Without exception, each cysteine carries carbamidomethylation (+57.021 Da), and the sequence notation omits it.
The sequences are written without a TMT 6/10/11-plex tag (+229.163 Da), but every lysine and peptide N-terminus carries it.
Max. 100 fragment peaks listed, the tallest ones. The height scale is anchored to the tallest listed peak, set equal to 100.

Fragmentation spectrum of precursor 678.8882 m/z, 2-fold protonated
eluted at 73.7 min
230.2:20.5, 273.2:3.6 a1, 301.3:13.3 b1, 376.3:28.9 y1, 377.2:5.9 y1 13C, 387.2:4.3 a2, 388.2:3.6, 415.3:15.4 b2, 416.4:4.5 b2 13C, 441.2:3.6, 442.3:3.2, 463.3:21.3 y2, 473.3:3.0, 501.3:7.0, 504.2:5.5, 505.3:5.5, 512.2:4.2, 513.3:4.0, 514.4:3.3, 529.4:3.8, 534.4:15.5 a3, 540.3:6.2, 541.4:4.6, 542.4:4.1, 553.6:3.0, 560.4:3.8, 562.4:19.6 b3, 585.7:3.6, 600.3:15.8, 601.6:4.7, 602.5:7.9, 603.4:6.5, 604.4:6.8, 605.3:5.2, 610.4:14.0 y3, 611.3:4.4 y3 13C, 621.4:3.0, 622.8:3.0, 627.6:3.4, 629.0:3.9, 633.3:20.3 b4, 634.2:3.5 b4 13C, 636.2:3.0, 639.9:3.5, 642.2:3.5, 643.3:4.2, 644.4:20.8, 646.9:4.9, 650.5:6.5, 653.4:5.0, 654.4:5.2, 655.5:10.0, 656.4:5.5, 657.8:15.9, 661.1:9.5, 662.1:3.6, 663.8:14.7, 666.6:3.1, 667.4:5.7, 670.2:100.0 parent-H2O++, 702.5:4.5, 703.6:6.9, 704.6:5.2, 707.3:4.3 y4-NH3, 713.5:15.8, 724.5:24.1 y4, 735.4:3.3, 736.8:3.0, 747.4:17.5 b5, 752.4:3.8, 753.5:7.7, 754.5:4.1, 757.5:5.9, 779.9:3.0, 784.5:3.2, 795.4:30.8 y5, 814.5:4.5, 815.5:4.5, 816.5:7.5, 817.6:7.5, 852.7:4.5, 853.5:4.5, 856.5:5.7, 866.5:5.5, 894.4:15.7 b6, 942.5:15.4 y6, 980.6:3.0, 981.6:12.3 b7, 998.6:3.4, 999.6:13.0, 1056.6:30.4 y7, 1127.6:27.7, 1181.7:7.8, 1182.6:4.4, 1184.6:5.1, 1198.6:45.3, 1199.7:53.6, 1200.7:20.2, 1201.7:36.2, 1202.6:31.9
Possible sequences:
* ANFANFSK [0.99]
Modified residues: only the fixed ones
Molecular formula: C57[13C]8H99N13[15N]2O16
Calculated monoisotopic mass: 1355.7603 Da
Precursor mass error: +1.1 ppm
Matched intensity: 40%
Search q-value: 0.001
Source protein: Clathrin interactor 1 (CLINT1, Q14677)
Protein positions: 618-625
Organism: Homo sapiens
Precursor neutral mass: 1355.762 Da
Specificity: one end was not made by the enzyme
Order not fixed by the main ion series: none

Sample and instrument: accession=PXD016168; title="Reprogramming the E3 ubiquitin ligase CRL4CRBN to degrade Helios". Organism: Homo sapiens. The sample: run type: fraction series; strain: Jurkat; material: cells; health: T-cell acute lymphoblastic leukemia cell line; time: 4 hours; tmt channels: vehicle (DMSO) x3, ALV1 1 µM, ALV2 1 µM; fraction: 3. The protease here was trypsin. The mass spectrometer used was Orbitrap Fusion Lumos, with CID as the fragmentation method. Fragment masses are of low resolution, good to about 0.5 m/z.